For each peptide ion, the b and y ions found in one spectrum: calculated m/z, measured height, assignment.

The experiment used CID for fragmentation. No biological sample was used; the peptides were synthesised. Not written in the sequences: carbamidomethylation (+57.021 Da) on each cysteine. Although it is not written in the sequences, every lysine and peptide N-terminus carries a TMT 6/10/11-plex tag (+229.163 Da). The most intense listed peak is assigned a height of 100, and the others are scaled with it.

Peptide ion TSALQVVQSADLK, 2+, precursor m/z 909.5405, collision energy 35
331.22 Th, 5 b1
376.28 Th, 17 y1
418.25 Th, 9 b2
489.36 Th, 100 y2
602.37 Th, 26 b4
604.39 Th, 14 y3
675.42 Th, 12 y4
730.43 Th, 62 b5
744.44 Th, 2 y12^2
762.46 Th, 31 y5
829.50 Th, 56 b6
890.51 Th, 21 y6
928.57 Th, 32 b7
989.58 Th, 53 y7
1056.63 Th, 22 b8
1088.65 Th, 30 y8
1143.66 Th, 10 b9
1214.69 Th, 4 b10
1216.71 Th, 21 y9
1329.79 Th, 69 y10
1400.83 Th, 5 y11
1442.81 Th, 9 b12
1487.86 Th, 8 y12

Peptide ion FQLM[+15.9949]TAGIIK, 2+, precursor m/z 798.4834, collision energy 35
376.28 Th, 100 y1
377.24 Th, 48 b1
489.36 Th, 88 y2
505.30 Th, 66 b2
602.44 Th, 19 y3
618.38 Th, 61 b3
659.47 Th, 84 y4
831.55 Th, 53 y6
866.46 Th, 20 b5
937.50 Th, 33 b6
978.59 Th, 28 y7
994.52 Th, 19 b7
1091.67 Th, 25 y8
1107.61 Th, 47 b8
1219.73 Th, 27 y9
1220.69 Th, 64 b9

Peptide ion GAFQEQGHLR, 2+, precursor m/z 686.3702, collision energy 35
287.19 Th, 17 b1
288.20 Th, 7 y2
358.23 Th, 25 b2
425.26 Th, 8 y3
434.23 Th, 1 y7^2
482.28 Th, 18 y4
505.30 Th, 30 b3
507.76 Th, 2 y8^2
542.77 Th, 93 b8^2
543.28 Th, 5 y9^2
599.31 Th, 31 b9^2
610.34 Th, 99 y5
633.36 Th, 40 b4
739.38 Th, 21 y6
762.40 Th, 100 b5
867.44 Th, 30 y7
890.46 Th, 46 b6
947.48 Th, 67 b7
1014.51 Th, 48 y8
1084.54 Th, 40 b8
1085.55 Th, 23 y9
1197.62 Th, 45 b9

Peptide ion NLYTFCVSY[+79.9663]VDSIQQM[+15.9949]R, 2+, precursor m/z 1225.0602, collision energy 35
344.21 Th, 4 b1
450.21 Th, 5 y3
457.30 Th, 20 b2
496.75 Th, 2 y8^2
578.27 Th, 14 y4
618.26 Th, 3 y9^2
620.36 Th, 36 b3
691.36 Th, 4 y5
711.31 Th, 4 y11^2
721.41 Th, 28 b4
778.39 Th, 80 y6
864.86 Th, 3 y13^2
868.48 Th, 33 b5
893.41 Th, 18 y7
915.38 Th, 3 y14^2
992.48 Th, 72 y8
996.92 Th, 4 y15^2
1028.51 Th, 35 b6
1053.46 Th, 8 y16^2
1127.58 Th, 48 b7
1214.61 Th, 3 b8
1235.51 Th, 7 y9
1322.54 Th, 28 y10
1421.61 Th, 12 y11
1457.64 Th, 12 b9
1556.71 Th, 24 b10
1581.64 Th, 22 y12
1671.73 Th, 100 b11
1728.71 Th, 22 y13
1758.76 Th, 5 b12
1829.76 Th, 18 y14
1871.85 Th, 10 b13
1992.82 Th, 14 y15
1999.91 Th, 8 b14

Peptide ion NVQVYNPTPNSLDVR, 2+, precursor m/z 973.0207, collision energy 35
274.19 Th, 15 y2
344.21 Th, 21 b1
389.21 Th, 3 y3
443.28 Th, 26 b2
502.30 Th, 2 y4
571.34 Th, 73 b3
589.33 Th, 4 y5
670.41 Th, 59 b4
687.85 Th, 1 y12^2
703.37 Th, 2 y6
800.43 Th, 42 y7
801.42 Th, 10 y14^2
833.47 Th, 56 b5
901.47 Th, 8 y8
947.51 Th, 100 b6
998.53 Th, 90 y9
1044.57 Th, 6 b7
1112.57 Th, 48 y10
1145.62 Th, 37 b8
1275.63 Th, 67 y11
1356.71 Th, 4 b10
1374.70 Th, 28 y12
1443.74 Th, 3 b11
1502.76 Th, 24 y13
1556.83 Th, 5 b12
1601.83 Th, 15 y14
1671.85 Th, 91 b13
1770.92 Th, 11 b14

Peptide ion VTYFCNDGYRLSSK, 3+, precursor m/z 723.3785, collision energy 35
329.24 Th, 4 b1
376.28 Th, 3 y1
430.29 Th, 2 b2
463.31 Th, 2 y2
520.31 Th, 100 y7^2
550.34 Th, 6 y3
577.82 Th, 1 y8^2
593.35 Th, 4 b3
634.84 Th, 2 y9^2
663.42 Th, 6 y4
714.86 Th, 5 y10^2
740.42 Th, 3 b4
753.36 Th, 4 b10^2
788.39 Th, 4 y11^2
853.41 Th, 1 b12^2
869.92 Th, 3 y12^2
900.45 Th, 1 b5
920.45 Th, 21 y13^2
1039.61 Th, 2 y7
1129.52 Th, 26 b7
1186.54 Th, 1 b8

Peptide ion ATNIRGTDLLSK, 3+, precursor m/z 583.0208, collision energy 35
301.21 Th, 1 b1
376.28 Th, 6 y1
393.25 Th, 6 b5^2
463.31 Th, 14 y2
472.28 Th, 2 b7^2
481.79 Th, 5 y7^2
516.30 Th, 4 b3
529.79 Th, 100 b8^2
559.84 Th, 1 y8^2
576.39 Th, 9 y3
616.38 Th, 1 y9^2
629.38 Th, 6 b4
642.88 Th, 2 b10^2
673.40 Th, 1 y10^2
686.39 Th, 2 b11^2
689.48 Th, 41 y4
723.93 Th, 5 y11^2
804.50 Th, 1 y5
962.57 Th, 3 y7
1058.58 Th, 1 b8

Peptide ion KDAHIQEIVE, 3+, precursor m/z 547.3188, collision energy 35
247.13 Th, 8 y2
351.73 Th, 4 b2^2
455.78 Th, 42 b4^2
489.26 Th, 17 y4
512.32 Th, 6 b5^2
576.35 Th, 6 b6^2
640.87 Th, 22 b7^2
697.41 Th, 100 b8^2
746.95 Th, 39 b9^2